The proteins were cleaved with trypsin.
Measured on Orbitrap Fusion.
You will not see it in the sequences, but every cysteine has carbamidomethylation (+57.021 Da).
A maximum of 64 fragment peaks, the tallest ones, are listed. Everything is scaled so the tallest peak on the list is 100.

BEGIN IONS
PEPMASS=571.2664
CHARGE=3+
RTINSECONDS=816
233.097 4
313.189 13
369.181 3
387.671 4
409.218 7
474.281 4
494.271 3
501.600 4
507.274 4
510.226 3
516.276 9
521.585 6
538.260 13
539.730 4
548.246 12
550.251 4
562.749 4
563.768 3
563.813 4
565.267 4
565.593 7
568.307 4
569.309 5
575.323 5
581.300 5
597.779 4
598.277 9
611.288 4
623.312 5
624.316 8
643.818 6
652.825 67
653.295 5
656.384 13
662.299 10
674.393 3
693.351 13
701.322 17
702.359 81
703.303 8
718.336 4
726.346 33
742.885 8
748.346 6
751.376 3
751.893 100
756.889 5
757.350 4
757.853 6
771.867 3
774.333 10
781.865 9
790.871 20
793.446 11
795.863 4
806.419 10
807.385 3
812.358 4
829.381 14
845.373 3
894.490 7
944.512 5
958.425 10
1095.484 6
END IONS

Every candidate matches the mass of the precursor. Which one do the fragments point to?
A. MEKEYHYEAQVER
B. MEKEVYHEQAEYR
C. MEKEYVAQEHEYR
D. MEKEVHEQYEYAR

Candidate D: MEKEVHEQYEYAR. b and y ions with a match: 4 for A, 7 for B, 4 for C and 11 for D.

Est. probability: 90%
Marked peaks: y3 = 409.218 | y4 = 538.260 | y5 = 701.322 | y6 = 829.381 | y7 = 958.425 | y8 = 1095.484 | y8²⁺ = 548.246 | y9²⁺ = 597.779 | y10²⁺ = 662.299 | y11²⁺ = 726.346 | y12²⁺ = 790.871 | y6-NH3 = 812.358 | y8-NH3²⁺ = 539.730 | y10-H2O²⁺ = 653.295 | y12-H2O²⁺ = 781.865 | a2 = 233.097 | internal-KEVH = 494.271